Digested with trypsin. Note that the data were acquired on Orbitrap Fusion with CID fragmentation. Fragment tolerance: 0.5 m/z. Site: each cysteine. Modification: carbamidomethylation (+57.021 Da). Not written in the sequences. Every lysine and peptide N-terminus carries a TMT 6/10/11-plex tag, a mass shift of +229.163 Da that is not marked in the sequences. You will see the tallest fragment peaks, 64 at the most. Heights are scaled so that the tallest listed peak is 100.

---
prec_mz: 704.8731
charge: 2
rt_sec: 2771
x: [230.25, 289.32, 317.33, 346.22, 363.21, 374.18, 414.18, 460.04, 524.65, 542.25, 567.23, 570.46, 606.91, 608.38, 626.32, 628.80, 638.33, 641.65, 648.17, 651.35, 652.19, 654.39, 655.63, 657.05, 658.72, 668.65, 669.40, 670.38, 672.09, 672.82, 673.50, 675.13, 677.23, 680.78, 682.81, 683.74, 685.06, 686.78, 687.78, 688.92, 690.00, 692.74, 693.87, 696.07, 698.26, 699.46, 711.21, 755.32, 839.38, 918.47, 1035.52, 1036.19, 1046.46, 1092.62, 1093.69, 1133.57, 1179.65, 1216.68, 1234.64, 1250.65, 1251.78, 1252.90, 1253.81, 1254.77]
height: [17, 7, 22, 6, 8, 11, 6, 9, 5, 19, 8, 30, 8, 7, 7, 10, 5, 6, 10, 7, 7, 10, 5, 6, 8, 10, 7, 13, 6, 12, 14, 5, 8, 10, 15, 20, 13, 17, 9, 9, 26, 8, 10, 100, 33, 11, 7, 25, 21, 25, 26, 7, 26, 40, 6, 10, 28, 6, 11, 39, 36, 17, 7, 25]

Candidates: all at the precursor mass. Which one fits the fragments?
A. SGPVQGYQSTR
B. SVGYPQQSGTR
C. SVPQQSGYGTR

Answer: A

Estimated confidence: 99%
Fragment matches: prec-H2O 2+ = 696.07, y(10) = 1092.62, b(5) = 698.26, b(4) = 570.46, b(8) = 1046.46, y(9) = 1035.52, b(6) = 755.32, b(7) = 918.47, b(1) = 317.33, y(7) = 839.38, a(4) = 542.25, b(10) = 1234.64, b(2) = 374.18, y(5) = 654.39, b(9) = 1133.57, y(3) = 363.21, a(1) = 289.32, y(6) = 711.21, b(10)-H2O = 1216.68, y(10) M+1 = 1093.69